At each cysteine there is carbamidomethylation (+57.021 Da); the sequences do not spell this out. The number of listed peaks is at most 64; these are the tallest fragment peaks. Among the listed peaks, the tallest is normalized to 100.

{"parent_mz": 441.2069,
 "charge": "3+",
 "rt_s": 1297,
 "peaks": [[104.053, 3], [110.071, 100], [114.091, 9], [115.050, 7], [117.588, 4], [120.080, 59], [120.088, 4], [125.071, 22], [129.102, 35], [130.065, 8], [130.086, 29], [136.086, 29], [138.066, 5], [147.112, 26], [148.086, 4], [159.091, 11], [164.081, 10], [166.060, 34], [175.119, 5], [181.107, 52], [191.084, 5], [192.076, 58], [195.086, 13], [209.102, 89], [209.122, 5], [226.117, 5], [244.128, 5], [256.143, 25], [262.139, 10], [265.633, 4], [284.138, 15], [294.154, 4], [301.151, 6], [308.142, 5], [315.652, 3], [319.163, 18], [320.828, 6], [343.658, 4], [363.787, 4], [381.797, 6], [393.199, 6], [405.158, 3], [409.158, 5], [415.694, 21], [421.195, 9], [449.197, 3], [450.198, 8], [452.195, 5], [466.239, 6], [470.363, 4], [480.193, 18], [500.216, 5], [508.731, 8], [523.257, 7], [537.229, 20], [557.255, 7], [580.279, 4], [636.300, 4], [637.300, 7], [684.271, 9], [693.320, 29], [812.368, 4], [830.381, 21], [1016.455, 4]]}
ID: AHPWHGVSMGDK
How sure: confident
Next best: -
Calculated mass: 1320.6033 Da; Explained intensity: 61%; Protein: inorganic diphosphatase (ppa, A0A0K2GBL8); Residues: 19-30; Organism: Nitrospira moscoviensis; Observed mass: 1320.599 Da; Order not fixed by the main ion series: A1-H2
Fragment assignments: 147.112 y1; 262.139 y2; 319.163 y3; 450.198 y4; 537.229 y5; 636.300 y6; 693.320 y7; 830.381 y8; 415.694 y8^2; 1016.455 y9; 508.731 y9^2; 557.255 y10^2; 209.102 b2; 343.658 b6^2; 393.199 b7^2; 129.102 y1-H2O; 130.086 y1-NH3; 244.128 y2-H2O; 301.151 y3-H2O; 812.368 y8-H2O; 500.216 y9-NH3^2; 181.107 a2; 195.086 internal HG; 256.143 internal PW-CO; 284.138 internal PW; 294.154 internal HGV; 421.195 internal HPW; 104.053 Imm-M; 110.071 Imm-H; 159.091 Imm-W

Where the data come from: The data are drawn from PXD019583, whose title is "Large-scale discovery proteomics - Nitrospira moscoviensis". Taxonomy: Nitrospira moscoviensis. Proteins were digested with trypsin. The measurements were made on Q Exactive.